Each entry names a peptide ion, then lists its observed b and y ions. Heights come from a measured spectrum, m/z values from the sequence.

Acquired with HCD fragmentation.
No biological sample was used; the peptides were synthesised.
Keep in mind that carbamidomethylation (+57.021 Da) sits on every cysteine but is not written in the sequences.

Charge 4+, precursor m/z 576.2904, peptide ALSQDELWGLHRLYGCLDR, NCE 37
175.12 42 y1
185.13 22 b2
397.20 3 y9³⁺
434.90 3 y10³⁺
526.77 8 y8²⁺
595.30 29 y9²⁺
620.28 12 y5
651.84 12 y10²⁺
671.67 9 b17³⁺
680.35 92 y11²⁺
773.39 100 y12²⁺
783.35 10 y6
829.93 39 y13²⁺
894.45 28 y14²⁺
896.43 14 y7
943.45 11 b8
951.97 63 y15²⁺

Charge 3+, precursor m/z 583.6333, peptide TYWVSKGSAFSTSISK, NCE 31
147.11 7 y1
234.14 18 y2
265.12 23 b2
347.23 4 y3
434.26 7 y4
451.20 7 b3
535.31 7 y5
556.80 12 y11²⁺
600.32 44 y12²⁺
622.34 21 y6
649.85 37 y13²⁺
742.89 100 y14²⁺
765.39 4 b6
769.41 11 y7
824.42 7 y15²⁺
840.45 9 y8
927.48 7 y9
984.50 35 y10
1199.63 21 y12

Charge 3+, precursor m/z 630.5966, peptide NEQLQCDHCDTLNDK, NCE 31
147.11 14 y1
244.09 35 b2
262.14 17 y2
353.17 7 y6²⁺
372.15 27 b3
376.18 19 y3
485.24 6 b4
489.27 7 y4
501.72 12 y8²⁺
559.23 8 y9²⁺
590.31 18 y5
639.25 56 y10²⁺
703.28 33 y11²⁺
705.34 9 y6
759.82 100 y12²⁺
823.85 33 y13²⁺
865.37 16 y7
888.35 7 b7
1002.43 12 y8
1117.46 8 y9
1277.49 9 y10
1405.55 2 y11

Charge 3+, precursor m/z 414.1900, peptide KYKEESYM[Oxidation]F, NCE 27
166.09 89 y1
292.17 21 b2
313.12 3 y2
339.68 2 b5²⁺
383.19 10 b6²⁺
420.26 5 b3
464.72 100 b7²⁺
538.24 11 b8²⁺
549.30 4 b4
678.35 16 b5
765.38 10 b6
928.44 11 b7

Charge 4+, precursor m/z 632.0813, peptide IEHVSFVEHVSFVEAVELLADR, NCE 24
175.12 5 y1
237.64 3 y4²⁺
290.15 8 y2
294.18 5 y5²⁺
358.70 5 y6²⁺
361.18 43 y3
408.23 3 y7²⁺
474.27 44 y4
479.26 2 b4
547.28 5 b14³⁺
570.95 13 b15³⁺
571.97 3 y15³⁺
587.35 26 y5
603.98 9 b16³⁺
604.99 3 y16³⁺
632.82 100 b11²⁺
646.99 12 b17³⁺
684.69 4 b18³⁺
706.35 6 b12²⁺
716.39 34 y6
722.38 2 b19³⁺
755.89 9 b13²⁺
815.46 5 y7
820.41 37 b14²⁺
855.93 61 b15²⁺
857.44 8 y15²⁺
905.46 14 b16²⁺
969.98 28 b17²⁺
1026.53 6 b18²⁺

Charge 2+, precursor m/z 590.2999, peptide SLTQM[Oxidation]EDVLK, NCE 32
147.11 54 y1
201.12 100 b2
260.20 39 y2
302.17 16 b3
359.27 24 y3
375.69 2 y6²⁺
430.23 2 b4
439.72 16 y7²⁺
474.29 22 y4
490.24 44 y8²⁺
546.78 3 y9²⁺
577.27 2 b5
603.33 34 y5
750.37 87 y6
821.33 3 b7
878.43 33 y7
979.48 88 y8